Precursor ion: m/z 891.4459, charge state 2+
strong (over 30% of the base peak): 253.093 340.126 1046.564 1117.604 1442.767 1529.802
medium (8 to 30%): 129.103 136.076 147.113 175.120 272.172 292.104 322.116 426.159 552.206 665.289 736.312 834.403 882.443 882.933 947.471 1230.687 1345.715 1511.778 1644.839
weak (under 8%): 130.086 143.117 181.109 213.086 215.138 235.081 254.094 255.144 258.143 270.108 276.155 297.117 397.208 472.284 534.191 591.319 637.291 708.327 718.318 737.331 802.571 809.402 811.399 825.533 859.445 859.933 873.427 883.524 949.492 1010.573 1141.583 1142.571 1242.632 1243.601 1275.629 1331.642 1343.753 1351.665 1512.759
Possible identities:
- HDSPDLAPNVTYSLPR - 99%
Mods: none
Elemental formula: C78H120N22O26
Calculated monoisotopic mass: 1780.8744 Da
Error: +1.6 ppm
Cleavages seen: 10 of 15
Taxon: Homo sapiens
Observed mass: 1780.877 Da
Order not shown by the fragments: P8-Y12, S13-L14
Explained peaks:
136.076 → imm. Y
175.120 → y1
213.086 → internal-PD
235.081 → b2-H2O
253.093 → b2
255.144 → y2-NH3
272.172 → y2
322.116 → b3-H2O
340.126 → b3
397.208 → internal-PDLA
472.284 → y4
534.191 → b5-H2O
552.206 → b5
637.291 → a6
665.289 → b6
718.318 → b7-H2O
882.443 → precursor-H2O^2+
882.933 → precursor-NH3^2+
1046.564 → y9
1117.604 → y10
1230.687 → y11
1345.715 → y12
1442.767 → y13
1511.778 → y14-H2O
1512.759 → y14-NH3
1529.802 → y14
1644.839 → y15

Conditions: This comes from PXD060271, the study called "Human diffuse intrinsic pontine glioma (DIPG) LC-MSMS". The sample was sourced from Homo sapiens. Whole cell lysates pulled down with anti-Flag affinity gel; eluates run on SDS-PAGE, Coomassie-stained, all bands excised and in-gel digested; LC-MS/MS on Q Exactive HF; proteins searched against human UniProt at 1% FDR. Peptides were produced with trypsin as the protease. Mass spectrometer: Q Exactive HF. Fragmentation method: HCD.